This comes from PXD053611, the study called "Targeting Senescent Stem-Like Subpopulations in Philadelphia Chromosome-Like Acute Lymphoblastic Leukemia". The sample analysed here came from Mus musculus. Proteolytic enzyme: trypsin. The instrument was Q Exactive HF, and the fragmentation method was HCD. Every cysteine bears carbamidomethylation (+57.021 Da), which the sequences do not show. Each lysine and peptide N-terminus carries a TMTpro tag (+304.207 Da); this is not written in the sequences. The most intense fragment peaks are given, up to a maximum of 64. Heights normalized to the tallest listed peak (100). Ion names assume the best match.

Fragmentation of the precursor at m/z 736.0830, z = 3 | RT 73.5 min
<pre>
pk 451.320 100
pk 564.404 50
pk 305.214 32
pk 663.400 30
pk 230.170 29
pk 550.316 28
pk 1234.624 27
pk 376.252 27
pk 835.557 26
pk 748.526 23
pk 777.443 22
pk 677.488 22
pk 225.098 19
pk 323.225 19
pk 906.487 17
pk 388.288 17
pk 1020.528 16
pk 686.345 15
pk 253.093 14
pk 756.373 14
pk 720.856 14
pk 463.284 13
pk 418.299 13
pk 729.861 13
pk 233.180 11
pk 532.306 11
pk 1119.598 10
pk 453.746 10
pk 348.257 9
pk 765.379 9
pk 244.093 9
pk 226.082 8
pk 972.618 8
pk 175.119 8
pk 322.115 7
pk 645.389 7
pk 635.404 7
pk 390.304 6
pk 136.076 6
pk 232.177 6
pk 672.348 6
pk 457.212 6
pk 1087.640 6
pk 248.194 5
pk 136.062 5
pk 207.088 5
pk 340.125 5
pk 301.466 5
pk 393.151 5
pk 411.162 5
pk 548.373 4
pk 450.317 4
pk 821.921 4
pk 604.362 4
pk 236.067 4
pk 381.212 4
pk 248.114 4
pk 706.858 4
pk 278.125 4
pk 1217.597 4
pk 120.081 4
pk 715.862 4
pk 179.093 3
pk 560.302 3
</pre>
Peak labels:
207.09 → int. HS-H2O
225.10 → int. HS
226.08 → int. NE-H2O
244.09 → int. NE
253.09 → int. DH
305.21 → whole tag
322.12 → int. DHS-H2O
340.13 → int. DHS
348.26 → a1
376.25 → b1
411.16 → int. DHSA
451.32 → y1
463.28 → b2
532.31 → b3-H2O
550.32 → b3
564.40 → y2
635.40 → a4
645.39 → b4-H2O
663.40 → b4
677.49 → y3
686.35 → b10^2
720.86 → b11-H2O^2
729.86 → b11^2
748.53 → y4
756.37 → b12-H2O^2
765.38 → b12^2
777.44 → b5
821.92 → b13^2
835.56 → y5
906.49 → b6
972.62 → y6
1020.53 → b7
1087.64 → y7
1119.60 → b8
1217.60 → b9-NH3
1234.62 → b9
Interpretation: ASSLNENVDHSALLK
Conf.: high
Competing matches: none close
Modified residues: only the fixed ones
Calculated monoisotopic mass: 2205.2250 Da
Matched intensity: 76%
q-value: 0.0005
Protein: Neurabin-2 (Ppp1r9b, Q6R891)
Position in protein: 98-112
Observed mass: 2205.227 Da